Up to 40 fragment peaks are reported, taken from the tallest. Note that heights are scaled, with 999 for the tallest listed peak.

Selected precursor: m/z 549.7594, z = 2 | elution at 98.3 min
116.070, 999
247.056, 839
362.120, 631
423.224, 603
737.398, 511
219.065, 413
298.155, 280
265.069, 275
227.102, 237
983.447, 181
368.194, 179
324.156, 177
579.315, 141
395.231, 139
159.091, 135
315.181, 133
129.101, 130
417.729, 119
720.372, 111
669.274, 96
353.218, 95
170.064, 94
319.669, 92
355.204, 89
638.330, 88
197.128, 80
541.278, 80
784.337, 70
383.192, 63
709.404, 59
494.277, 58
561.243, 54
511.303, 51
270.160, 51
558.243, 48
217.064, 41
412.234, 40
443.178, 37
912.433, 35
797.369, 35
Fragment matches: 116.070 y1+ | 159.091 imm. W | 197.128 internal-PV | 227.102 internal-PE | 247.056 y2-H2O+ | 265.069 y2+ | 298.155 b2-NH3+ | 315.181 b2+ | 319.669 b5++ | 324.156 internal-PEP | 362.120 y3+ | 412.234 b3+ | 417.729 b7++ | 423.224 internal-PEPV | 443.178 y4-H2O+ | 541.278 b4+ | 558.243 y5+ | 638.330 b5+ | 669.274 y6-H2O+ | 709.404 a6+ | 720.372 b6-NH3+ | 737.398 b6+ | 784.337 y7+ | 912.433 y8+ | 983.447 b8+
Proposed sequence: WKPEPVPC(mmts)P
Confidence in the match: firm
Formula: C51H75N11O12S2 | Calculated monoisotopic mass: 1097.5038 Da | Matched intensity: 78% | Backbone bonds with an ion: 8 of 8 | Precursor neutral mass: 1097.504 Da | Order not fixed by the main ion series: none

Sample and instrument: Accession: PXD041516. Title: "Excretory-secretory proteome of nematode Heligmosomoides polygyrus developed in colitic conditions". organism=Heligmosomoides polygyrus bakeri. Conditions of this sample: material: excretory-secretory products; time: L4 stage (6 days post infection). Peptides were generated by digestion with trypsin. Measurements were performed with LTQ Orbitrap Elite as the instrument.